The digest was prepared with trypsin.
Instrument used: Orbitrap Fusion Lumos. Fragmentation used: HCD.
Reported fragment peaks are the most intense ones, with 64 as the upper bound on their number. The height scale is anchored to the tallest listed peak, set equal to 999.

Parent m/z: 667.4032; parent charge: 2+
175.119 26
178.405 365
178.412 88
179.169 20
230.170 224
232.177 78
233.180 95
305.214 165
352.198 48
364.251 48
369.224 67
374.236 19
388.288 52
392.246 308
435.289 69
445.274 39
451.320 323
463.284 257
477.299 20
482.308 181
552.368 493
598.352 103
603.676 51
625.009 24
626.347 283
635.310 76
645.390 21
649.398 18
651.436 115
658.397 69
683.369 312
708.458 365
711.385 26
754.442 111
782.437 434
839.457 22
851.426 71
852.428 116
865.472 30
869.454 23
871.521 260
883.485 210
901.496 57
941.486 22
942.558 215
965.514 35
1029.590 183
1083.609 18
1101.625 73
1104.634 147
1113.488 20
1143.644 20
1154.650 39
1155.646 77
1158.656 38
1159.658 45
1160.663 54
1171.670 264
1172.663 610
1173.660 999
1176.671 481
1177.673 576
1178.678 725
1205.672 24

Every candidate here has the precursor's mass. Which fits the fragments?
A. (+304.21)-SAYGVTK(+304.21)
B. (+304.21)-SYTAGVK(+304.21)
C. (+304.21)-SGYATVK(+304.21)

A; (+304.21)-SAYGVTK(+304.21). b and y ions matched in the spectrum: 12 for A, 4 for B and 6 for C.

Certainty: 99%
Fragment assignments: 451.320: y1, 552.368: y2, 651.436: y3, 708.458: y4, 871.521: y5, 942.558: y6, 392.246: b1, 463.284: b2, 626.347: b3, 683.369: b4, 782.437: b5, 883.485: b6, 445.274: b2-H2O, 865.472: b6-H2O, 364.251: a1, 435.289: a2, 598.352: a3, 754.442: a5, 658.397: p-H2O 2+, 305.214: intact tag